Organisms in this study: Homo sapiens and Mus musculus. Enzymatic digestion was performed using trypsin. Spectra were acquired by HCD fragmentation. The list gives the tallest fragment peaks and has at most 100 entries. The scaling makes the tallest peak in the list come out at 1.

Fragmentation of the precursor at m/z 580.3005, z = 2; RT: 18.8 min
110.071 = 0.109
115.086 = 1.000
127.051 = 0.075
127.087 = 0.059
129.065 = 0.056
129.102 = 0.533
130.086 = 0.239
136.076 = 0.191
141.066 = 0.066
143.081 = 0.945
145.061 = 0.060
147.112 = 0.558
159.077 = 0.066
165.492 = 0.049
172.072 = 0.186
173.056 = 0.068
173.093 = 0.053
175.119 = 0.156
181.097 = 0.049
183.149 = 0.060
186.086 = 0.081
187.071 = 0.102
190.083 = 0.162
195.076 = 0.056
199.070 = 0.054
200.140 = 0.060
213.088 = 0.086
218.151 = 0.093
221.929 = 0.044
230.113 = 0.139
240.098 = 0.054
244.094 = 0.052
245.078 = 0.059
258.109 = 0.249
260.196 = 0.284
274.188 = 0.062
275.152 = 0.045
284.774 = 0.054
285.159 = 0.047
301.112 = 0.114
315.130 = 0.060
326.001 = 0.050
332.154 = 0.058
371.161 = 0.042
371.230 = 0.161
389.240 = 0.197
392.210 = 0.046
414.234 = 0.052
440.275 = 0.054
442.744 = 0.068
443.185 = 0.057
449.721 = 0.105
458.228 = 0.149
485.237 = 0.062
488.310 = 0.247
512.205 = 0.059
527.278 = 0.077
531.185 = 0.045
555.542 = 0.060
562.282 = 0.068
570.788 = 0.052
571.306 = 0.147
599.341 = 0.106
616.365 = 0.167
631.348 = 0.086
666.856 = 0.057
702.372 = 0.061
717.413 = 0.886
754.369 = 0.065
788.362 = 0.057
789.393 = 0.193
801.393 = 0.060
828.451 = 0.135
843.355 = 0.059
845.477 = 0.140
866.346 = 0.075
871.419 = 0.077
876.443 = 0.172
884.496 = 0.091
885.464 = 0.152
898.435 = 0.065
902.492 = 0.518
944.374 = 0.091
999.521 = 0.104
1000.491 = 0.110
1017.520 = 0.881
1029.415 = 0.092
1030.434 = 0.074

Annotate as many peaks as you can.
y1 147.11
y2 260.20
y3 389.24
y4 488.31
y5 616.37
y6 717.41
y7 845.48
y8 902.49
y9 1017.52
b2 143.08
b3 258.11
b4 315.13
b5 443.19
y1-H2O 129.10
y1-NH3 130.09
y3-H2O 371.23
y5-NH3 599.34
y7-NH3 828.45
y7-H2O^2+ 414.23
y8-NH3 885.46
y8-H2O^2+ 442.74
y9-NH3 1000.49
b3-H2O 240.10
a2 115.09
a3 230.11
internal DG-CO 145.06
internal AD-CO 159.08
internal DG 173.06
internal GQ 186.09
internal AD 187.07
internal ADG 244.09
internal DGQ 301.11

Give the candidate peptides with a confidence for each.
* AADGQTQVEIK [99%]

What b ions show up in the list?
b2, b3, b4 and b5.